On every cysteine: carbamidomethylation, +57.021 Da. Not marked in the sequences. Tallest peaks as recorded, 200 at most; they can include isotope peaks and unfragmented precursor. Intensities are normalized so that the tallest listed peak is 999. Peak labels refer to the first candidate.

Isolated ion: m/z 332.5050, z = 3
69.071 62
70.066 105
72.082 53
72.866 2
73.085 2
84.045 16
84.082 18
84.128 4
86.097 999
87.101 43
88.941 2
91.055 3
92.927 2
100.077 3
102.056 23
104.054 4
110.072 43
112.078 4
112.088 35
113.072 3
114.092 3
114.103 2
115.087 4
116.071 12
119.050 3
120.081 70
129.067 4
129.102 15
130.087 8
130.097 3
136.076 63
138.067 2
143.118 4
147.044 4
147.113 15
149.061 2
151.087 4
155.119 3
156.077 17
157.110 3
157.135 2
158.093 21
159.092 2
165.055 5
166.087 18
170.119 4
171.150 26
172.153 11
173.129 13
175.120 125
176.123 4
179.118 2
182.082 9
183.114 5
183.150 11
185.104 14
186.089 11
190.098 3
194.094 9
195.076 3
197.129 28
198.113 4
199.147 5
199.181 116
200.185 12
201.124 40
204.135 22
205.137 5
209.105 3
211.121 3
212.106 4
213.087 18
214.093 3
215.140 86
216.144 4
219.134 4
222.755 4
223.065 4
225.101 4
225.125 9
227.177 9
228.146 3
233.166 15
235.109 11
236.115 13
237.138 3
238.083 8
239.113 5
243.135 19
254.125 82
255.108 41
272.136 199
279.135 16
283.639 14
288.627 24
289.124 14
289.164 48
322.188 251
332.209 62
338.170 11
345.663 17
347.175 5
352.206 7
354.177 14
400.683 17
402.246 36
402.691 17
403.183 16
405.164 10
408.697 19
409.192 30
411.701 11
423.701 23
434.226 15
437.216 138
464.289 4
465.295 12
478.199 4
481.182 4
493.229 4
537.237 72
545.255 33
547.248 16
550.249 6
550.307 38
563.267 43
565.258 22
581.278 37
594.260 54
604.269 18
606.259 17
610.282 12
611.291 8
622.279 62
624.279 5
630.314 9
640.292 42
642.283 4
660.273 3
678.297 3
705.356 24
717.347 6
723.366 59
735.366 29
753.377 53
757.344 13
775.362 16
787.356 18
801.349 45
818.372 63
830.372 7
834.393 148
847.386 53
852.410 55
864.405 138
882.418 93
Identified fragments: 175.120 y1, 640.292 y5, 753.377 y6, 882.418 y7, 243.135 b2, 606.259 b5, 157.110 y1-H2O, 158.093 y1-NH3, 622.279 y5-H2O, 735.366 y6-H2O, 864.405 y7-H2O, 225.125 b2-H2O, 402.691 b7-NH3²⁺, 215.140 a2, 70.066 imm. P, 84.045 imm. E-H2O, 84.082 imm. K-NH3, 86.097 imm. L/I, 102.056 imm. E, 112.088 imm. R-NH3, 87.101 imm. L/I isotope, 176.123 y1 isotope, 216.144 a2 isotope
Candidate: LELDPSKR with a potassium ion in place of a proton (+37.956 Da); the site is not settled [0.90]
Precursor neutral mass: 994.493 Da

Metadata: Sampled organism(s): Sordaria macrospora. Digested with trypsin. The data come from Q Exactive HF. These are deconvoluted peaks, so an ion of higher charge, the precursor included, can appear at its 1+ m/z.